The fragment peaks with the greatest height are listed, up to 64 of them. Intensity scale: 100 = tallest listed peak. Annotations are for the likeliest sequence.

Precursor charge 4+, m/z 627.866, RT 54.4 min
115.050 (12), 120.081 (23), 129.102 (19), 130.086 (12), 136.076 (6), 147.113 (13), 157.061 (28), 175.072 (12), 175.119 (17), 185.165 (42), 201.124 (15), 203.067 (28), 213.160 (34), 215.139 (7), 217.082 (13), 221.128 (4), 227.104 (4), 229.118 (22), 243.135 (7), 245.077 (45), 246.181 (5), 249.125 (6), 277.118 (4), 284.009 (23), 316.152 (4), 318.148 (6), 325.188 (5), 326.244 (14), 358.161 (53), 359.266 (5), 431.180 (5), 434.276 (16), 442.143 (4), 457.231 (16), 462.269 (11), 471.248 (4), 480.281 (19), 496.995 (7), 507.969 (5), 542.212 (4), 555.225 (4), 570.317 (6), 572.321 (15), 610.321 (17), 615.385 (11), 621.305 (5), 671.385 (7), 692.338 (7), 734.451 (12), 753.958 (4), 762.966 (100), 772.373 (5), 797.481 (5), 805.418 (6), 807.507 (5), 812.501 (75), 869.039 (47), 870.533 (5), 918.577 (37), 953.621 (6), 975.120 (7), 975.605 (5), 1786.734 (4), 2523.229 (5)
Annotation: y_1 +K = 147.113; y_2 +V = 246.181; y_3 +L = 359.266; y_5 +QQ = 615.385; y_8 +PKI = 953.621; y_13++ = 734.451; y_14++ +G = 762.966; y_15++ +V = 812.501; y_16++ +L = 869.039; y_17++ +V = 918.577; y_18++ +I = 975.120; b_2 +SD = 203.067; b_3 +I = 316.152; b_4 +D = 431.180; b_7 +EIV = 772.373; y_1-H2O = 129.102; y_1-NH3 = 130.086; y_14-H2O++ = 753.958; b_5-H2O = 542.212; a_2 = 175.072; internal GG = 115.050; internal IV-CO = 185.165; internal DI-CO = 201.124; internal IV = 213.160; internal EI-CO = 215.139; internal DE-CO = 217.082; internal DI = 229.118; internal EI = 243.135; internal DE = 245.077; internal IVL = 326.244; internal IDE = 358.161; internal DEIV = 457.231; internal IDEI = 471.248
Best candidate: SDIDEIVLVGGSTRIPKIQQLVK
Chance of being right: 99%
Runners-up: none close
Modifications: none | Share of listed intensity explained: 71% | Cleavages seen: 14 of 22 | Species: Homo sapiens | Residues whose order the peaks leave open: S1-D2, G11-I15, P16-I18

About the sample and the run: Sample species: Homo sapiens. Proteins were subjected to digestion with trypsin. The method of fragmentation was HCD.